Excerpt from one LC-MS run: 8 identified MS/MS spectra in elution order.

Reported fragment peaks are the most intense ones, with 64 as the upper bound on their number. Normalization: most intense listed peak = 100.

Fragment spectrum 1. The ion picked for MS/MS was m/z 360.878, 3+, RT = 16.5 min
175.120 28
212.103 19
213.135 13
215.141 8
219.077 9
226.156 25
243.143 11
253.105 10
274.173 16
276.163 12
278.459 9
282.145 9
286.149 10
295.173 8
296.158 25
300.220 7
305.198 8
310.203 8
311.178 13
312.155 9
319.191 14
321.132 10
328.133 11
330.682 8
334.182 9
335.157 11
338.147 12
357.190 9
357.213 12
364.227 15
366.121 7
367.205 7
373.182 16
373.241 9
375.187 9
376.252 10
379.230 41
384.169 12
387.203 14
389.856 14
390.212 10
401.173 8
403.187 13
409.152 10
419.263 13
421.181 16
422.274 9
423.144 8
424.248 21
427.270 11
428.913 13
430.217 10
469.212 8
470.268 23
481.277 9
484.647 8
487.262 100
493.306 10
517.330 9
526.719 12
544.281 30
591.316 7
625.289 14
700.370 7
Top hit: KPPTLGPNTR - high
Modifications: none
Formula: C47H81N15O14
Cleavages seen: 7 of 9
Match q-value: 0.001
Neutral mass: 1079.612 Da
Ions assigned: 175.120 is y1, 226.156 is b2, 276.163 is y2, 296.158 is internal-PPT, 305.198 is b3-H2O, 373.182 is y3-NH3, 390.212 is y3, 424.248 is b4, 487.262 is y4, 544.281 is y5

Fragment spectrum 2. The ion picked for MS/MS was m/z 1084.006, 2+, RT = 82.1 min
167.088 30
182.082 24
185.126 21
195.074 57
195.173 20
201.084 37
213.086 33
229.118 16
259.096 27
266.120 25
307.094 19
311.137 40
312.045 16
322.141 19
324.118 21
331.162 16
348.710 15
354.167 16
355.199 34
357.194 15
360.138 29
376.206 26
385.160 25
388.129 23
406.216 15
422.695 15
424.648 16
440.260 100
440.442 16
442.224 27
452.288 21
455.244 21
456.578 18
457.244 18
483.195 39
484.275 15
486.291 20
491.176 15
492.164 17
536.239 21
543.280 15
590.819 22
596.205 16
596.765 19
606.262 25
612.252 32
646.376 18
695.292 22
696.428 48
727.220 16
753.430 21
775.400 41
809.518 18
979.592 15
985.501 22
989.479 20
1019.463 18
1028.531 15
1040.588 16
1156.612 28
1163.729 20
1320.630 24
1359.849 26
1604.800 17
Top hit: [-17.0265]-QLEEETSPDGIMTEALPPAR - fairly high
Modifications: cyclisation to pyroglutamate on the N-terminus
Formula: C92H147N23O35S
Cleavages seen: 5 of 19
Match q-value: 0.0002
Species: Rattus norvegicus
Neutral mass: 2165.997 Da
Ions assigned: 354.167 is b3, 440.260 is y4, 612.252 is b5, 695.292 is b6-H2O, 753.430 is y7, 985.501 is y9

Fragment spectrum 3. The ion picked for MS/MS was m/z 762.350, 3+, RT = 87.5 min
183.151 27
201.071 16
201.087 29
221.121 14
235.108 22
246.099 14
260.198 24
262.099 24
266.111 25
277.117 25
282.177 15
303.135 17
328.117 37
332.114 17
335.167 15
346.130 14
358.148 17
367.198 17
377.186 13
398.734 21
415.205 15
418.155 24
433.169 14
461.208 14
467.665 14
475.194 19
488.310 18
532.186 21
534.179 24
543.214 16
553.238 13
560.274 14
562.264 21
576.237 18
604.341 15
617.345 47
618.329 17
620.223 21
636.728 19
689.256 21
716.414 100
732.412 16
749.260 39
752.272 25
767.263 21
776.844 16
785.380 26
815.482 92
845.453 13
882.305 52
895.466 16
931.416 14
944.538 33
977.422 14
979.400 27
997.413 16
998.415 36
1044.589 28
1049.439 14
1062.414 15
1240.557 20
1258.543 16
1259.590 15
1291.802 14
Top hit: DFSDSSQDPDFTQVVELDLK - fairly high
Modifications: none
Formula: C99H149N23O39
Cleavages seen: 7 of 19
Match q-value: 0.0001
Species: Rattus norvegicus
Neutral mass: 2284.028 Da
Ions assigned: 235.108 is a2, 260.198 is y2, 418.155 is internal-DSSQ, 488.310 is y4, 534.179 is b5-H2O, 617.345 is y5, 716.414 is y6, 749.260 is b7-H2O, 815.482 is y7, 882.305 is b8, 1044.589 is y9

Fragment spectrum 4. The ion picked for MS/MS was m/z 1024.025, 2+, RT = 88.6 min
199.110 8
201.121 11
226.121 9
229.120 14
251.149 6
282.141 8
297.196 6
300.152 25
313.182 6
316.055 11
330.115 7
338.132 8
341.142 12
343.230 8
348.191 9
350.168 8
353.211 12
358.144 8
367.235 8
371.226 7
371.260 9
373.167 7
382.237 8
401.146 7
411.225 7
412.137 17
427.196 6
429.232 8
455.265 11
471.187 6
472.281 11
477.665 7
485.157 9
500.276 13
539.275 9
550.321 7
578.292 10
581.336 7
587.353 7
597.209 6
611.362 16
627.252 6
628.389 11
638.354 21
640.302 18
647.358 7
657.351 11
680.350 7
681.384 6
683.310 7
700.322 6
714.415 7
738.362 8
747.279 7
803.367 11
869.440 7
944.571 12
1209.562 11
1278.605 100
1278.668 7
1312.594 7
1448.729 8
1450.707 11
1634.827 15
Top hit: EVALSVGIPENSIVFMADR - fairly high
Modifications: none
Formula: C90H147N23O29S
Cleavages seen: 7 of 18
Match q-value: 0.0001
Species: Rattus norvegicus
Neutral mass: 2046.035 Da
Ions assigned: 201.121 is a2, 229.120 is b2, 282.141 is b3-H2O, 300.152 is b3, 367.235 is internal-VGIP, 472.281 is a5, 500.276 is b5, 581.336 is b6-H2O, 638.354 is b7-H2O, 738.362 is y6, 1278.605 is y11, 1448.729 is y13, 1634.827 is y15

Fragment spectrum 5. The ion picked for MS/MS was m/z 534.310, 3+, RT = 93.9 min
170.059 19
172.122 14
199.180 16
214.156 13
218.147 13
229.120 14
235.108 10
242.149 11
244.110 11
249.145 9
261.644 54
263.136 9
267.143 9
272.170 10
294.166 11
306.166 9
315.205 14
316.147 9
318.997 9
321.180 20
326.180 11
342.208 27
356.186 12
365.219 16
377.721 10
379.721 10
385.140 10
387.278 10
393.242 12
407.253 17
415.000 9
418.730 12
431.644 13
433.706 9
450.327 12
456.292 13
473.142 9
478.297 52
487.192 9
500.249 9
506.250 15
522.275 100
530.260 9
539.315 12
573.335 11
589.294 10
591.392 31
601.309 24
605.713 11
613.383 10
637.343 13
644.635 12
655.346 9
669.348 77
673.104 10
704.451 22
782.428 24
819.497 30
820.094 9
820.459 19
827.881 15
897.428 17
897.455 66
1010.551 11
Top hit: RHLDFLDILLFAK - high
Modifications: none
Formula: C77H121N19O18
Cleavages seen: 10 of 12
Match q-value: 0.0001
Neutral mass: 1599.908 Da
Ions assigned: 218.147 is y2, 229.120 is internal-LD, 261.644 is b4^2, 294.166 is b2, 365.219 is y3, 407.253 is b3, 478.297 is y4, 522.275 is b4, 591.392 is y5, 669.348 is b5, 782.428 is b6, 819.497 is y7, 897.455 is b7, 1010.551 is b8

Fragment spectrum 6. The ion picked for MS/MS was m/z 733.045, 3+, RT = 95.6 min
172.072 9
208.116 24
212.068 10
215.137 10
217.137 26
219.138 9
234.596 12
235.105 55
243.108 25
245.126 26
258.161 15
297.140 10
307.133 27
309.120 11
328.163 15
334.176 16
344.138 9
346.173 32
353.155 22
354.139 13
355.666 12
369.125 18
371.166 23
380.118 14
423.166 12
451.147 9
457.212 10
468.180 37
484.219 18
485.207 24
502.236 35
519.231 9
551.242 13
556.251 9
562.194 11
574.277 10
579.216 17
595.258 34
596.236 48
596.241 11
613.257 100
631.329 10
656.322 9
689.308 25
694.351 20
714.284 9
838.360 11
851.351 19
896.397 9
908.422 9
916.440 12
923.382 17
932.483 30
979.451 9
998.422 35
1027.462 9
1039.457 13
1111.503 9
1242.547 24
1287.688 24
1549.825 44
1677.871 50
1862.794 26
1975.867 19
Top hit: AYVWQYVPFRDWILQGR - fairly high
Modifications: none
Formula: C107H149N27O24
Cleavages seen: 5 of 16
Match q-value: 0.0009
Species: Rattus norvegicus
Neutral mass: 2196.113 Da
Ions assigned: 235.105 is b2, 334.176 is b3, 502.236 is b4-H2O, 932.483 is y14^2, 1287.688 is y10, 1549.825 is y12, 1677.871 is y13

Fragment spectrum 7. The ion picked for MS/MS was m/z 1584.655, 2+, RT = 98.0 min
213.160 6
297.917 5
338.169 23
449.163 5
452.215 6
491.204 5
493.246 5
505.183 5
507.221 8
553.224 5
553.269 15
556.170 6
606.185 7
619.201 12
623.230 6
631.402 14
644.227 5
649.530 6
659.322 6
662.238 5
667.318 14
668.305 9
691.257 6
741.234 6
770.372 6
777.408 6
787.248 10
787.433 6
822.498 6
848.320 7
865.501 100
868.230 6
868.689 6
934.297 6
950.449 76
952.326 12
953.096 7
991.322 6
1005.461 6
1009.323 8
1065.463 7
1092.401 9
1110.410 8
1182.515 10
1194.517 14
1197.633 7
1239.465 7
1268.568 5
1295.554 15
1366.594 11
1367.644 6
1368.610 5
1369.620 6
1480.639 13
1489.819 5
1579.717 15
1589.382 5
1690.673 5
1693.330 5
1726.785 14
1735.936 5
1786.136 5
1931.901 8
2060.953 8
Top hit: GEDDSWDFGTGAGFFVNATEDPWNTNYR - fairly high
Modifications: none
Formula: C141H186N36O49
Cleavages seen: 13 of 27
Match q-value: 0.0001
Species: Rattus norvegicus
Neutral mass: 3167.295 Da
Ions assigned: 553.269 is y4, 667.318 is y5, 787.248 is b7-H2O, 950.449 is y7, 952.326 is b8, 1065.463 is y8, 1092.401 is b10-H2O, 1110.410 is b10, 1182.515 is y21^2, 1194.517 is y9, 1295.554 is y10, 1366.594 is y11, 1480.639 is y12, 1579.717 is y13, 1726.785 is y14

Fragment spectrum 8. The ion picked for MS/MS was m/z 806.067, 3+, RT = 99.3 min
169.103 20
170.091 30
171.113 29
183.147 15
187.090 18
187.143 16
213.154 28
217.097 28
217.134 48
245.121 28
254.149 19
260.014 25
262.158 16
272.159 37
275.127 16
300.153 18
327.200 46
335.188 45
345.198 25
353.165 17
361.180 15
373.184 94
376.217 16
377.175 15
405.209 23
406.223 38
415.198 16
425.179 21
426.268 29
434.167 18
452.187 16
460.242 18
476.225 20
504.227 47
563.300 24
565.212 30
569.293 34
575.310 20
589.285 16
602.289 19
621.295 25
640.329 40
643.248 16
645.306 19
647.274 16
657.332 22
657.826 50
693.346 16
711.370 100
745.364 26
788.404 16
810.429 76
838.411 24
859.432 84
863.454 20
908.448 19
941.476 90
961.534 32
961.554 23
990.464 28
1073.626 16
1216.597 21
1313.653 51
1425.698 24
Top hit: LVNVSSMGAMIPFQMVAAYASTK - high
Modifications: none
Formula: C107H174N26O31S3
Cleavages seen: 14 of 22
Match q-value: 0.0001
Species: Rattus norvegicus
Neutral mass: 2415.179 Da
Ions assigned: 327.200 is b3, 335.188 is y3, 373.184 is internal-PFQ, 405.209 is internal-VAAY, 406.223 is y4, 426.268 is b4, 504.227 is internal-PFQM, 569.293 is y5, 640.329 is y6, 657.332 is y12^2, 693.346 is y7-H2O, 711.370 is y7, 788.404 is b8, 810.429 is y8, 859.432 is b9, 941.476 is y9, 990.464 is b10, 1216.597 is y11, 1313.653 is y12

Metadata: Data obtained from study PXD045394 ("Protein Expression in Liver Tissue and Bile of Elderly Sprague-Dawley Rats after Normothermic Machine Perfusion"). The biological material was derived from Rattus norvegicus. Sample conditions: strain: Sprague-Dawley; material: liver tissue. Digestion protease: trypsin. Instrument used: impact II.